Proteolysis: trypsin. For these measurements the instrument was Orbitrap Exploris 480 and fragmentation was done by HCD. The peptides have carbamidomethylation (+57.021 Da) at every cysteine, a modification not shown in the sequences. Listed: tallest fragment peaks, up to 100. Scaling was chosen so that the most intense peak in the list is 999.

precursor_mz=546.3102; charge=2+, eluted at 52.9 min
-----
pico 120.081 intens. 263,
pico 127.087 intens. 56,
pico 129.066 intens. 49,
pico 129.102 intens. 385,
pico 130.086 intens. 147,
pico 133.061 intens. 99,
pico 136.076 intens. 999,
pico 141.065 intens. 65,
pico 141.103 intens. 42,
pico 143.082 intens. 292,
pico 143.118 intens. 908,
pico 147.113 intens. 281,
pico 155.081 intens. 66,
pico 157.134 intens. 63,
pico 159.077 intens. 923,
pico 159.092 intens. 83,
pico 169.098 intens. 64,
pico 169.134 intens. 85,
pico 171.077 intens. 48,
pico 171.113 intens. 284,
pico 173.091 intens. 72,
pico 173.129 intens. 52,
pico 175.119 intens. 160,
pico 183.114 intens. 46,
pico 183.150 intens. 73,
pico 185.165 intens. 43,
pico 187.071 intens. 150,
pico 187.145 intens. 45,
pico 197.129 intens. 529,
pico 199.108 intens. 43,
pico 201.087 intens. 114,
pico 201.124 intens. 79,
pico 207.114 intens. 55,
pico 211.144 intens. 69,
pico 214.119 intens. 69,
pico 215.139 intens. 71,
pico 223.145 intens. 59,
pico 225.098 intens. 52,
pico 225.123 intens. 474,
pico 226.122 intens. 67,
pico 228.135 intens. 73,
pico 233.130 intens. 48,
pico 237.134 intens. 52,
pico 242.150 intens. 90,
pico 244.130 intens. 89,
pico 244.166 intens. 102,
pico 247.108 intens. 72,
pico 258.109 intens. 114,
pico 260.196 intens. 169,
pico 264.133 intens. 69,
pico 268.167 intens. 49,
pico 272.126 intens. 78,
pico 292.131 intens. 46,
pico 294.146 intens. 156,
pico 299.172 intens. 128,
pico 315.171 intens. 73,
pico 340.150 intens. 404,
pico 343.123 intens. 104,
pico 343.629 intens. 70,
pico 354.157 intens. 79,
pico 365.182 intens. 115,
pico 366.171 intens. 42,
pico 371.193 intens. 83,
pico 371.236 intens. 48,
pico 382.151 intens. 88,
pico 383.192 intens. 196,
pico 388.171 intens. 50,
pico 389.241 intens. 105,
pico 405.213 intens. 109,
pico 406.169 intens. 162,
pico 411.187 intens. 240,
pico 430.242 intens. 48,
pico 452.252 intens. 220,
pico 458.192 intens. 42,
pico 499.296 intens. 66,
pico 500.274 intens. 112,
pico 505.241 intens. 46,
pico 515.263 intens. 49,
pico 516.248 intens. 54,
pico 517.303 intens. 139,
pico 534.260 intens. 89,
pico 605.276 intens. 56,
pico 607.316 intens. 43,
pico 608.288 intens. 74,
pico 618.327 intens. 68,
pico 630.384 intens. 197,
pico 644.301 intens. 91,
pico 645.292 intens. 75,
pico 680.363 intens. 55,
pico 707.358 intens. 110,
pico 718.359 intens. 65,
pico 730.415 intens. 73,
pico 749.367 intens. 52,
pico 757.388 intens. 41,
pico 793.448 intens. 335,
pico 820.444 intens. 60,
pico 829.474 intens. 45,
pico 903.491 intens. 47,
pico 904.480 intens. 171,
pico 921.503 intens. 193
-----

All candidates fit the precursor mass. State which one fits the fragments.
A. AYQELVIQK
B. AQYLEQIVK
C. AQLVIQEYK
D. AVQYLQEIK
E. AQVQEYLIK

Option D, AVQYLQEIK.

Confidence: 99%
Identified fragments: 129.102: y1-H2O; 130.086: y1-NH3; 136.076: imm. Y; 143.118: a2; 147.113: y1; 171.113: b2; 260.196: y2; 299.172: b3; 371.193: int LQE; 389.241: y3; 405.213: int QYL; 452.252: y7-H2O(2+); 500.274: y4-NH3; 517.303: y4; 534.260: int YLQE; 630.384: y5; 793.448: y6; 903.491: y7-H2O; 904.480: y7-NH3; 921.503: y7